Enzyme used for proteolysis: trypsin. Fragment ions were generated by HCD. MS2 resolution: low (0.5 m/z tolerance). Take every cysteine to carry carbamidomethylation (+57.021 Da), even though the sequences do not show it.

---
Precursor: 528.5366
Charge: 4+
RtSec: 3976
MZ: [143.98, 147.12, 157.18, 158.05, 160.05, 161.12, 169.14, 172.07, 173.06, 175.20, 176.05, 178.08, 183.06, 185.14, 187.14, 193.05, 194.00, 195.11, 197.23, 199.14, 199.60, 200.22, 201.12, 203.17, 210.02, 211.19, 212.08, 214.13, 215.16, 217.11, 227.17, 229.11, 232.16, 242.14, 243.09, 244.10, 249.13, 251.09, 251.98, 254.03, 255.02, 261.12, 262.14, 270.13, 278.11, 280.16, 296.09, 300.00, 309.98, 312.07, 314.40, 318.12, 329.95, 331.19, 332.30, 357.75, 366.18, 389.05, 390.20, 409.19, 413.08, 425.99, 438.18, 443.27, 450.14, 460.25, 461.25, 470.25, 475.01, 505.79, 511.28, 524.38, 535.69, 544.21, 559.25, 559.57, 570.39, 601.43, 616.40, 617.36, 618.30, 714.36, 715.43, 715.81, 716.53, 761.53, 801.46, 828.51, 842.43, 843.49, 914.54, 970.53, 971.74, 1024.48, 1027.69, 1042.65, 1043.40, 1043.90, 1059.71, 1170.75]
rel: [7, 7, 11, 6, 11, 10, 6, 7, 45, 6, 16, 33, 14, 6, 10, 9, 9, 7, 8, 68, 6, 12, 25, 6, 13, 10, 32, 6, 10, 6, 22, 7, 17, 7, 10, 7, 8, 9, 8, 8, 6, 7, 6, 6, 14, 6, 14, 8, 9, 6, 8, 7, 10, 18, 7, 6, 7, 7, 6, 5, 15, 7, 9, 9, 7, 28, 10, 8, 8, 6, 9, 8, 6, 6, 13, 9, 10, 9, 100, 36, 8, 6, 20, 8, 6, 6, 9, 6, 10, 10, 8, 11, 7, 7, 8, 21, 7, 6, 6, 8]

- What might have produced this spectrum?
  LLSIYNEHGIQQVGVEVGR
ID confidence: firm

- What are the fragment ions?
    616.40 y6+
  199.14 a2+
  617.36 y6+ iso1
  460.25 y4+
  227.17 b2+
  715.43 y7+
  331.19 y3+
  232.16 y2+
  559.25 y5+
  970.53 b8+
  843.49 y8+
  215.16 y2-NH3+
  461.25 y4+ iso1
  443.27 y4-NH3+
  175.20 y1+
  280.16 y5++
  761.53 y14++